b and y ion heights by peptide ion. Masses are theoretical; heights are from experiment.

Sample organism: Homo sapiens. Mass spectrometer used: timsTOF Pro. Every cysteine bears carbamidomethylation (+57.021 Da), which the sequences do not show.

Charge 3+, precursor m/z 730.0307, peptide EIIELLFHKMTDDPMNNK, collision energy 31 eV
243.134 86 b2
356.218 70 b3
417.177 100 y7^2+
562.329 61 b9^2+
718.319 38 y6
916.937 98 y15^2+
973.479 97 y16^2+

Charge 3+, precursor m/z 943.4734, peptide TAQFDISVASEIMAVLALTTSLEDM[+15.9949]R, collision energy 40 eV
301.151 39 b3
437.181 20 y3
448.219 30 b4
563.246 30 b5
566.224 64 y4
676.330 45 b6
679.308 84 y5
766.340 100 y6
783.897 48 y14^2+
840.439 54 y15^2+
862.430 42 b8
867.388 45 y7
933.468 51 b9
968.435 72 y8
983.995 54 y18^2+
1020.500 48 b10
1081.519 29 y9
1149.542 27 b11
1152.557 14 y10
1264.635 33 y23^2+
1364.709 24 y12

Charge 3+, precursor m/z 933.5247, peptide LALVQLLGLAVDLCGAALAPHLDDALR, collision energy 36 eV
359.240 69 y3
397.281 45 b4
468.749 84 y8^2+
525.340 45 b5
596.328 100 y11^2+
631.846 27 y12^2+
638.424 49 b6
702.378 43 y6
740.372 44 y14^2+
751.508 69 b7
808.529 35 b8
854.428 56 y16^2+
903.962 74 y17^2+
921.613 60 b9
936.490 30 y8
939.481 73 y18^2+
992.650 41 b10
996.023 47 y19^2+
1007.527 38 y9
1024.533 59 y20^2+
1081.075 36 y21^2+
1091.719 18 b11
1201.647 64 y23^2+
1307.723 59 y25^2+
1319.707 68 y13

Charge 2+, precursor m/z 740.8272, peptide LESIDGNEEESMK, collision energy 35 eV
365.185 82 y3
558.277 36 b5
623.271 56 y5
866.356 25 y7
923.378 37 y8
1038.404 73 y9
1116.469 45 b10
1151.489 100 y10
1238.521 8 y11
1367.563 25 y12

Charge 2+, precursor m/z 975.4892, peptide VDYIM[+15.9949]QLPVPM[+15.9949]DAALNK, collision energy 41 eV
261.156 67 y2
378.166 55 b3
445.277 100 y4
491.250 66 b4
638.285 36 b5
766.344 37 b6
875.429 33 y8
879.428 92 b7
974.498 19 y9
976.481 54 b8
1071.550 55 y10
1075.549 44 b9
1184.634 46 y11
1312.693 31 y12
1505.701 14 b13
1572.812 97 y14

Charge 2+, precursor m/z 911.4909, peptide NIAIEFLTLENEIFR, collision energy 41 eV
228.134 84 b2
299.171 79 b3
412.255 100 b4
541.298 50 b5
678.357 52 y5
688.366 39 b6
807.400 57 y6
902.498 16 b8
920.484 40 y7
1021.531 52 y8
1281.684 16 y10

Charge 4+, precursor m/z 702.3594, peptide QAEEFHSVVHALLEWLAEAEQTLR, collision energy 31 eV
288.203 59 y2
517.309 73 y4
646.352 98 y5
674.836 93 b12^2+
717.389 62 y6
731.378 52 b13^2+
795.899 59 b14^2+
846.432 35 y7
888.939 78 b15^2+
917.469 78 y8
945.481 79 b16^2+
989.541 45 y17^2+
1027.484 100 b9

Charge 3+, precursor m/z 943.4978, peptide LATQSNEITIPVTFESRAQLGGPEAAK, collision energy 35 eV
286.176 32 b3
414.235 14 b4
501.267 2 b5
615.310 11 b6
744.352 10 b7
781.402 19 y15^2+
830.936 14 y16^2+
857.436 8 b8
879.463 23 y17^2+
936.005 3 y18^2+
944.494 100 b17^2+
958.484 16 b9
986.529 24 y19^2+
1043.071 24 y20^2+
1044.042 23 b19^2+
1071.568 8 b10
1100.584 17 b20^2+
1107.592 19 y21^2+
1164.613 15 y22^2+
1208.129 27 y23^2+
1313.681 4 y13

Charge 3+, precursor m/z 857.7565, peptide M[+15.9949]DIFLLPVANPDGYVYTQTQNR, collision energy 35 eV
263.070 39 b2
376.154 70 b3
417.220 38 y3
455.723 35 y7^2+
505.257 41 y8^2+
518.268 32 y4
523.222 25 b4
615.299 65 y10^2+
636.306 52 b5
646.327 54 y5
721.339 75 y12^2+
747.374 46 y6
749.390 85 b6
778.360 100 y13^2+
846.443 75 b7
910.438 35 y7
911.940 42 y16^2+
945.511 11 b8
968.482 64 y17^2+
1009.506 41 y8
1130.591 29 b10
1172.569 19 y9
1229.591 19 y10

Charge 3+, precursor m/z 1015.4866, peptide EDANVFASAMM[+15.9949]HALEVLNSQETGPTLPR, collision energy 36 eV
272.172 86 y2
430.157 80 b4
529.225 64 b5
583.356 49 y5
640.378 39 y6
676.294 67 b6
741.425 100 y7
747.331 18 b7
817.353 79 b15^2+
834.363 12 b8
866.887 64 b16^2+
870.468 48 y8
923.429 41 b17^2+
980.451 41 b18^2+
998.527 36 y9
1036.440 21 b10
1085.559 32 y10
1087.996 59 b20^2+
1106.048 64 y20^2+
1149.564 44 y21^2+
1152.517 51 b21^2+
1185.083 47 y22^2+
1199.601 31 y11
1203.041 42 b22^2+
1258.617 39 y23^2+
1312.686 23 y12
1387.144 49 b26^2+

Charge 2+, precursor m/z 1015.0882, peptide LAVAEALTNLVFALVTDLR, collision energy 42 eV
284.197 40 b3
288.203 68 y2
355.234 71 b4
403.230 24 y3
484.277 46 b5
504.278 38 y4
555.314 61 b6
603.346 91 y5
668.398 42 b7
716.430 100 y6
769.445 41 b8
787.467 50 y7
883.488 40 b9
934.536 48 y8
996.572 39 b10
1033.604 79 y9
1095.641 28 b11
1146.688 43 y10
1242.709 14 b12
1260.731 47 y11
1361.779 52 y12
1474.863 53 y13
1545.900 14 y14